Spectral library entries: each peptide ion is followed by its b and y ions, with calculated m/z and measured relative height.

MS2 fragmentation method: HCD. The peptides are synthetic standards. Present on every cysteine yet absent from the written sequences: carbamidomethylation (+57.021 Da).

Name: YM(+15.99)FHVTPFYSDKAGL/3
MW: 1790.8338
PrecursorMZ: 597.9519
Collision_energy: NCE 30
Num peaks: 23
132.102 6 y1
189.123 6 y2
295.661 3 y6 2+
311.106 9 b2
347.655 4 b5 2+
377.193 12 y7 2+
388.255 11 y4
398.178 20 b6 2+
446.705 30 b7 2+
499.253 52 y9 2+
503.282 23 y5
520.239 7 b8 2+
549.777 7 y10 2+
590.314 100 y6
595.233 23 b4
694.302 27 b5
741.375 4 y13 2+
753.378 92 y7
795.349 50 b6
900.446 26 y8
997.499 20 y9
1039.471 49 b8
1098.547 4 y10

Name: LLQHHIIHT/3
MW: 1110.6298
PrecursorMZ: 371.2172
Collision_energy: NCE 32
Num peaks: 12
120.066 98 y1
227.175 12 b2
242.150 26 y4 2+
257.124 100 y2
310.679 20 y5 2+
370.208 65 y3
379.209 62 y6 2+
483.293 25 y4
620.352 49 y5
629.352 64 b5
742.436 27 b6
757.410 22 y6

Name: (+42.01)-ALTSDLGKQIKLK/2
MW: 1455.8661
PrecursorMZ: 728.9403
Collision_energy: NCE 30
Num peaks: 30
147.113 34 y1
227.139 100 b2
260.197 77 y2
328.187 75 b3
388.292 42 y3
407.779 2 y7 2+
415.219 4 b4
464.321 23 y8 2+
501.376 18 y4
521.835 11 y9 2+
530.246 23 b5
565.351 36 y10 2+
615.874 69 y11 2+
629.434 21 y5
643.330 13 b6
655.888 42 b12 2+
672.417 46 y12 2+
700.351 6 b7
757.529 13 y6
814.551 59 y7
828.446 3 b8
927.635 33 y8
956.505 21 b9
1042.662 27 y9
1069.589 26 b10
1129.694 53 y10
1197.684 13 b11
1230.742 37 y11
1310.768 7 b12
1343.826 2 y12

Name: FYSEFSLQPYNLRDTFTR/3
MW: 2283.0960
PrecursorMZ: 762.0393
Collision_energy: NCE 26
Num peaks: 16
175.119 1 y1
311.139 19 b2
398.171 6 b3
511.773 1 y8 2+
524.283 4 y4
527.214 4 b4
641.831 35 y10 2+
674.282 2 b5
705.860 22 y11 2+
762.402 75 y12 2+
805.918 45 y13 2+
879.452 47 y14 2+
943.973 19 y15 2+
987.489 100 y16 2+
1002.457 2 b8
1069.021 7 y17 2+

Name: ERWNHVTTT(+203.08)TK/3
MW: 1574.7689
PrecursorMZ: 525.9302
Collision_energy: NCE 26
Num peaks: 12
147.113 10 y1
248.160 26 y2
286.151 7 b2
362.170 100 b5 2+
411.704 85 b6 2+
462.228 16 b7 2+
512.752 16 b8 2+
586.273 20 b4
723.332 55 b5
754.383 36 y5
822.401 36 b6
923.448 8 b7